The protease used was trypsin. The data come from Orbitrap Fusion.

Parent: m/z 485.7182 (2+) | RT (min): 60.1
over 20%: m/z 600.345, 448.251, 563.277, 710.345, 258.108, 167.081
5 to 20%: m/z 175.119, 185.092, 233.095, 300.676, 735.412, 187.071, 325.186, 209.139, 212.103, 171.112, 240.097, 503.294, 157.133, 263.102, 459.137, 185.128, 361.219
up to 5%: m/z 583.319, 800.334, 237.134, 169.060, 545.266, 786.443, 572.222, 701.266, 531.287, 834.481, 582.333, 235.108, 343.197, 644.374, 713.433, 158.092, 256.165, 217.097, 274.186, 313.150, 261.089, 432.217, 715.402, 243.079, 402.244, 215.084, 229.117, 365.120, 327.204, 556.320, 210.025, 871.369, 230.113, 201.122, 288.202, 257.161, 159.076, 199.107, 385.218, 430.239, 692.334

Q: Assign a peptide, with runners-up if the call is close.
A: EMFDSSVR (confident)

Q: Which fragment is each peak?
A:
448.25: y4
563.28: y5
710.35: y6
175.12: y1
233.10: a2
361.22: y3
545.27: y5-H2O
158.09: y1-NH3
274.19: y2
261.09: b2
243.08: b2-H2O
257.16: y2-NH3
430.24: y4-H2O
692.33: y6-H2O
Apparently also in the isolation window: EGAIPTNLR (2+, m/z 485.77): b2 187.07, b3 258.11, y2 288.20, y3 402.24, y4 503.29, y5 600.35, y6 713.43